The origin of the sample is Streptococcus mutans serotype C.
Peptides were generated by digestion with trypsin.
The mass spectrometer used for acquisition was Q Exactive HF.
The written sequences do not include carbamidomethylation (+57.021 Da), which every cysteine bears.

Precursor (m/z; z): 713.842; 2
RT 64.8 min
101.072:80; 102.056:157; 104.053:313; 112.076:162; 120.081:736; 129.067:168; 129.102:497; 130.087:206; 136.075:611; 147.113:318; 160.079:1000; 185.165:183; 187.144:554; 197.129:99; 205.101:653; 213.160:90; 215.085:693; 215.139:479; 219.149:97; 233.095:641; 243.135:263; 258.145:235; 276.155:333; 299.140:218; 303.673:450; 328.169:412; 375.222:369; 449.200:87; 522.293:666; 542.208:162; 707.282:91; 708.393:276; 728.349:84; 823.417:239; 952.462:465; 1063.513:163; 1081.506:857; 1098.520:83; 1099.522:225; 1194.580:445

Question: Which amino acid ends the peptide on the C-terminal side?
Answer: K, that is, lysine.

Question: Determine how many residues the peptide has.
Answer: A total of 12 residues.

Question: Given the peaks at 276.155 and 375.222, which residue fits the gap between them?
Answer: The residue matching the gap of 99.067 is valine (V), residue mass 99.068.

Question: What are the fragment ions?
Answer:
1081.506: y(9)
120.081: imm F
215.085: b(2)-H2O
522.293: y(4)
205.101: a(2)
233.095: b(2)
187.144: int(TI-CO)
129.102: y(1)-H2O
215.139: int(TI)
952.462: y(8)
1194.580: y(10)
328.169: b(3)-H2O
375.222: y(3)
276.155: y(2)
147.113: y(1)
104.053: imm M
708.393: y(6)
243.135: int(IE)
823.417: y(7)
258.145: y(2)-H2O
130.087: y(1)-NH3
102.056: imm E
197.129: int(TI-H2O)
449.200: int(DSVF)

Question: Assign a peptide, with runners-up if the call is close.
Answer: MTIEEDSVFVEK
Assignment confidence: secure, 99%
Next best: none

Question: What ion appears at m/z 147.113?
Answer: Identity of m/z 147.113: y(1) - the last residue (K), charge 1+.